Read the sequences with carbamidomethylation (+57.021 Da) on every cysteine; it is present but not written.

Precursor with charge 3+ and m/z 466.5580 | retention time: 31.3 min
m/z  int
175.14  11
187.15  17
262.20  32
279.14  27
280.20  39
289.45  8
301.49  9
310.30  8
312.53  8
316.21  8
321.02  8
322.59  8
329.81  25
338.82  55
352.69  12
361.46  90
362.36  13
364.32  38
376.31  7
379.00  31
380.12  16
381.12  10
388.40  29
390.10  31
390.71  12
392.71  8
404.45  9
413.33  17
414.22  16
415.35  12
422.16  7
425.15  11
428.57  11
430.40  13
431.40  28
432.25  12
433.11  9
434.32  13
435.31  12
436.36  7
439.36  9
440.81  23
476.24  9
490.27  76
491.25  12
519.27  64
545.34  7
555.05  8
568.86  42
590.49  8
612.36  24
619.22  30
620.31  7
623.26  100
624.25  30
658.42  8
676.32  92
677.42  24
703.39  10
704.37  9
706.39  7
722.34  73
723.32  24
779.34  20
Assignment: HQLDEVGEEVSR [secure, 99%]
Mods: none
Molecular formula: C57H92N18O23
Matched intensity: 62%
Protein: Poly granule-associated protein (PP_5008, Q88D20)
Protein positions: 72-83
Organism: Pseudomonas putida
Cleavage: one end was not made by the enzyme
Peak labels: b5 at 623.26; y6 at 676.32; b6^2 or y3 at 361.46; y4 at 490.27; b6 at 722.34; b9^2 at 519.27; y6^2 at 338.82; b10^2 at 568.86; y2 at 262.20; b7^2 at 390.10; b5 isotope at 624.25; y5 at 619.22; y7^2 at 388.40; y6 isotope at 677.42; b6 isotope at 723.32; b11^2 at 612.36; b7 at 779.34; b6-H2O^2 at 352.69; y4 isotope at 491.25; y1 at 175.14; b4-H2O at 476.24; y5^2 at 310.30; y5 isotope at 620.31

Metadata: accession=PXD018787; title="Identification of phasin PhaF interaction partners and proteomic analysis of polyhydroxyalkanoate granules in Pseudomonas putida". Sample: Pseudomonas putida KT2440. The sample: strain: KT2440; material: PHA granules; medium: M63 nitrogen-limited minimal medium with 15 mM sodium octanoate; time: 24 hours; extract: sucrose gradient granule isolation. Enzyme used for proteolysis: trypsin. Instrument used: LTQ Orbitrap Velos. Fragmentation used: CID. Low-resolution MS/MS; allow 0.5 m/z on fragment masses.